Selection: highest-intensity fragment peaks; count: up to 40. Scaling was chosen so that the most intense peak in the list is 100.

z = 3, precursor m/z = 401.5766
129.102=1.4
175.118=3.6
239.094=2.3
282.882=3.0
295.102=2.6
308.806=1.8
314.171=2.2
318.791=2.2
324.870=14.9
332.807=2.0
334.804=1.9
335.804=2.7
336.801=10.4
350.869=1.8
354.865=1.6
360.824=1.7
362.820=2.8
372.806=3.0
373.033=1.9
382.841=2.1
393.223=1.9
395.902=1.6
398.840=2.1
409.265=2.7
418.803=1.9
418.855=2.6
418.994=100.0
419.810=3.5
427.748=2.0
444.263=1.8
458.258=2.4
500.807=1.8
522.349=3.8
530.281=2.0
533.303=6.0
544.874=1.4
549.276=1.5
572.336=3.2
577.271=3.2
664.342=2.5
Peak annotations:
175.118	y1
395.902	precursor-NH3+++
409.265	b3-NH3
458.258	b8++
522.349	b4-NH3
533.303	y5
664.342	y6
Best candidate: RRILMGSTLR
Confidence: 0.90
Precursor mass error: +0.2 ppm
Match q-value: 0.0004
Measured neutral mass: 1201.708 Da
Residues the ladder does not order: R1-L4, G6-T8

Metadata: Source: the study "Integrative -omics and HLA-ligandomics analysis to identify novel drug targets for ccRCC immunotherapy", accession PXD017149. Species: Homo sapiens. Sample details: material: tumor tissue; clinical group: clear cell renal cell carcinoma; extract: HLA class I peptides (W6/32 immunoprecipitation). The workflow contained no protease digestion step. Setup: LTQ Orbitrap, HCD.